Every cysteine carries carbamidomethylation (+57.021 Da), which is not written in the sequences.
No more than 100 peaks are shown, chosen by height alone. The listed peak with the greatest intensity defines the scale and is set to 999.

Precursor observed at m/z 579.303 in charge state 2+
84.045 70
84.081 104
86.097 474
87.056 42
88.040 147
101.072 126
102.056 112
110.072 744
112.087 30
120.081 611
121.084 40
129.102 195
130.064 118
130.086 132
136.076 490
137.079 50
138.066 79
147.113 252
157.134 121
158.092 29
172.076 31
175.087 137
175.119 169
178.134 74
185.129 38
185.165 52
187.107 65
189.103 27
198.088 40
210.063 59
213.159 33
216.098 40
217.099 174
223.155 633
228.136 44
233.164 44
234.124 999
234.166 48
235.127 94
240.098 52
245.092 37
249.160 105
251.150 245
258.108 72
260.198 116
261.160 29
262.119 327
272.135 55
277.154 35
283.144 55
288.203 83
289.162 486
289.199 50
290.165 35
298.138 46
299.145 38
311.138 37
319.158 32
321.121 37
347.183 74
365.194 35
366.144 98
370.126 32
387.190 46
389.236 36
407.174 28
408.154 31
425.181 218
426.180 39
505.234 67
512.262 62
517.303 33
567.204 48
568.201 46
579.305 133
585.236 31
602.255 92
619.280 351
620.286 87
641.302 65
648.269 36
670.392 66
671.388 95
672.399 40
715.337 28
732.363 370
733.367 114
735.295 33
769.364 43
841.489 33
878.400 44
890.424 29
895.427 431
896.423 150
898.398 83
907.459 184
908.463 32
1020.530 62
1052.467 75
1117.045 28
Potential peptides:
1. HINFEQELK - very strong, 99%
Modified residues: none
Molecular formula: C52H80N14O16
Theoretical neutral mass: 1156.5877 Da
Bond coverage: 8 of 8
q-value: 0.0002
Species: Caenorhabditis elegans
Neutral mass: 1156.591 Da
Residues whose order the peaks leave open: none
Assignments: imm E-H2O at 84.045 | imm K-NH3 at 84.081 | imm L/I at 86.097 | imm N at 87.056 | imm Q at 101.072 | imm E at 102.056 | imm H at 110.072 | imm F at 120.081 | imm F 13C at 121.084 | y1-H2O at 129.102 | y1-NH3 at 130.086 | y1 at 147.113 | a2 at 223.155 | b2 at 251.150 | y2 at 260.198 | b3-H2O at 347.183 | b3 at 365.194 | y3 at 389.236 | b4 at 512.262 | y4 at 517.303 | precursor^2 at 579.305 | b5 at 641.302 | b6 at 769.364 | y7-NH3 at 890.424 | b7 at 898.398 | y7 at 907.459 | y7 13C at 908.463 | y8 at 1020.530

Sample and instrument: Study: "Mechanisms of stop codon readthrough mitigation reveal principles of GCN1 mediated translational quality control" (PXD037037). Species in the dataset: Caenorhabditis elegans and Homo sapiens. Proteins were subjected to digestion with trypsin. Peptides were fragmented with HCD and the spectra were recorded on Q Exactive HF.